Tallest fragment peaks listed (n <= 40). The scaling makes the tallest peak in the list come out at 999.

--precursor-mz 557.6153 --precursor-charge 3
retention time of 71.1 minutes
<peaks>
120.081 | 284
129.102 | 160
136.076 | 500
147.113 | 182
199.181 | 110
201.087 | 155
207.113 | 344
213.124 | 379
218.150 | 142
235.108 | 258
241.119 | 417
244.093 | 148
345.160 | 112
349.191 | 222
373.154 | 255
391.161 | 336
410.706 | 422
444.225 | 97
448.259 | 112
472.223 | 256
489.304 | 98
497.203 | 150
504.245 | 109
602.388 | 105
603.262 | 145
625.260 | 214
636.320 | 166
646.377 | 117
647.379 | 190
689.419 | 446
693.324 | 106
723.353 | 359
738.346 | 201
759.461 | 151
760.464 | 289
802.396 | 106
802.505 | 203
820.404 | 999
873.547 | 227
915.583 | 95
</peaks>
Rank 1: AYFDQLIPSGMVMAK
Confidence in the match: 0.99
Mods: none | Error: +2.0 ppm | Explained intensity: 65% | Source protein: 2-hydroxyacyl-CoA dehydratase (GQ588_12615, A0A857DJ96) | Position in protein: 7-21 | Observed mass: 1669.824 Da | Termini: one end was not made by the enzyme | Order not shown by the fragments: A1-Y2, F3-D4, G10-M11
Fragment annotation:
<peaks>
120.081 | 284 immonium F
129.102 | 160 y1-18
136.076 | 500 immonium Y
147.113 | 182 y1
199.181 | 110 none
201.087 | 155 none
207.113 | 344 a2
213.124 | 379 none
218.150 | 142 y2
235.108 | 258 b2
241.119 | 417 none
244.093 | 148 DQ internal
345.160 | 112 none
349.191 | 222 y3
373.154 | 255 PSGM internal
391.161 | 336 FDQ internal
410.706 | 422 y8^2+
444.225 | 97 none
448.259 | 112 y4
472.223 | 256 PSGMV internal
489.304 | 98 none
497.203 | 150 b4
504.245 | 109 FDQL internal
602.388 | 105 none
603.262 | 145 PSGMVM internal
625.260 | 214 b5
636.320 | 166 y6
646.377 | 117 none
647.379 | 190 none
689.419 | 446 none
693.324 | 106 none
723.353 | 359 y7
738.346 | 201 b6
759.461 | 151 none
760.464 | 289 none
802.396 | 106 y8-18
802.505 | 203 none
820.404 | 999 y8
873.547 | 227 none
915.583 | 95 none
</peaks>

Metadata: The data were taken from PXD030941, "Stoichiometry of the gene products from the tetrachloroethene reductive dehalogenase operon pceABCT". Sample: Dehalobacter restrictus. The sample was digested using trypsin. The mass spectrometer used was Orbitrap Exploris 480, with HCD as the fragmentation method.